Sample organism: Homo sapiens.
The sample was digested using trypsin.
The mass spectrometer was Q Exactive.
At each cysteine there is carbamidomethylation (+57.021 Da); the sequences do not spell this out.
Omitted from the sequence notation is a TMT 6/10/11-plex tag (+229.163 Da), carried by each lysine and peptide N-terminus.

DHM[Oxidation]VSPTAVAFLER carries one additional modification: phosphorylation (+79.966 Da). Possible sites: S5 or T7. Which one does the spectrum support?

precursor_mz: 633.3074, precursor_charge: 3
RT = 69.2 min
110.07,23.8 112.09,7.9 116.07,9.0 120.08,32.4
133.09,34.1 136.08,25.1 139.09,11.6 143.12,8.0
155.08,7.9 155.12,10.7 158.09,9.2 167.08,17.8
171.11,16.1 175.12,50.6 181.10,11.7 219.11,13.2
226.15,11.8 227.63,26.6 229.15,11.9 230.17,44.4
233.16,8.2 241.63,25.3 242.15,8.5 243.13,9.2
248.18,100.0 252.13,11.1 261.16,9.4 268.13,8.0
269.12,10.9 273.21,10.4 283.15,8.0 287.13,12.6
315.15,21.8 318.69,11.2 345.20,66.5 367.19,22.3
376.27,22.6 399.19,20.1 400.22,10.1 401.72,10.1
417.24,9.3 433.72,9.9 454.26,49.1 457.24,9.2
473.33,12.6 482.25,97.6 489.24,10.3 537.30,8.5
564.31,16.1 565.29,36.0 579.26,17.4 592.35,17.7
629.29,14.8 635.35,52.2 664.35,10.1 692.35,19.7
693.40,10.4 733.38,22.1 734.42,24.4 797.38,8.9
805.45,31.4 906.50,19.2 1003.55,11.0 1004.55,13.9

The peptide is DHM[Oxidation]VS[Phospho]PTAVAFLER; the site is S5. y8 at 906.50 and y9 at 1003.55 can be explained by S5 but not by T7.

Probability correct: 0.99
Identified fragments: [(482.25, "b2"), (345.20, "b1"), (635.35, "y5"), (175.12, "y1"), (454.26, "a2"), (230.17, "whole tag"), (565.29, "b3-64"), (120.08, "F immonium"), (805.45, "y7"), (241.63, "b2^2"), (734.42, "y6"), (110.07, "H immonium"), (315.15, "b3^2"), (399.19, "b5-98^2"), (692.35, "b11-98^2"), (906.50, "y8"), (564.31, "y4"), (171.11, "internal AV"), (629.29, "b3"), (1004.55, "y9 13C"), (219.11, "internal AF"), (287.13, "y2-17"), (1003.55, "y9"), (664.35, "b4-64"), (400.22, "y3-17"), (261.16, "internal FL"), (417.24, "y3"), (158.09, "y1-17"), (243.13, "internal LE"), (797.38, "b5-98"), (242.15, "internal AVA"), (233.16, "internal FL-28"), (143.12, "internal AV-28"), (112.09, "R-17 immonium")]